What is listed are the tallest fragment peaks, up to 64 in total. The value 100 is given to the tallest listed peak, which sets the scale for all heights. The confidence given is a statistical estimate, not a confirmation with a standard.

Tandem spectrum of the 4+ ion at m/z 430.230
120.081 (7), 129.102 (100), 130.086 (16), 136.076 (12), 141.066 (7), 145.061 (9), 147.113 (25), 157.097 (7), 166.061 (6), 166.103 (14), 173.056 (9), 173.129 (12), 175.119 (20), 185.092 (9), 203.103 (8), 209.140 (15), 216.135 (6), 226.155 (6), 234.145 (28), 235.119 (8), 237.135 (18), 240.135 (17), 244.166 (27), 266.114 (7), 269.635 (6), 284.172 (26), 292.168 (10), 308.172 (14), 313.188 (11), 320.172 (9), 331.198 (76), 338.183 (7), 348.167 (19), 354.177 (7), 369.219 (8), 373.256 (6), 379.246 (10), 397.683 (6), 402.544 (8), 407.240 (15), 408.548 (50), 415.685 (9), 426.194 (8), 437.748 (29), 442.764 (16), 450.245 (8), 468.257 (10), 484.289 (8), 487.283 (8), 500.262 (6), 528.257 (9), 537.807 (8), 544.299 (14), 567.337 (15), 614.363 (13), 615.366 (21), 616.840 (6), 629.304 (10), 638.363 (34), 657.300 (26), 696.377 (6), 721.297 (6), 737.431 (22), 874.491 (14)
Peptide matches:
1. [Carbamyl]-EKANGTTVHVGIHPSK (prob. 99%)
Chemical formula: C73H120N24O24
Backbone bonds with an ion: 11 of 15
Precursor neutral mass: 1716.891 Da
Ion assignments: y1-H2O = 129.102, y1-NH3 = 130.086, a1 = 145.061, y1 = 147.113, y3-H2O(2+) = 157.097, y3(2+) = 166.103, b1 = 173.056, y2-H2O = 216.135, y2 = 234.145, y8(3+) = 292.168, int(GIH) = 308.172, y3-H2O = 313.188, int(TVH-H2O) = 320.172, y3 = 331.198, int(TVH) = 338.183, b3-H2O = 354.177, y7(2+) = 369.219, int(HVGI) = 407.240, y8(2+) = 437.748, y4-H2O = 450.245, y4 = 468.257, y9(2+) = 487.283, y10(2+) = 537.807, y12(2+) = 616.840, y6 = 638.363, y7 = 737.431, y8 = 874.491

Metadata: In terms of species, the sample is from Homo sapiens. Sample conditions: clinical group: histologically normal; time: adult; material: natural killer cells; extract: basic reversed-phase peptide fractionation; method: basic reversed-phase fractionation, LTQ Orbitrap Elite; fraction: 23. Protease used: trypsin. Dissociation method: HCD.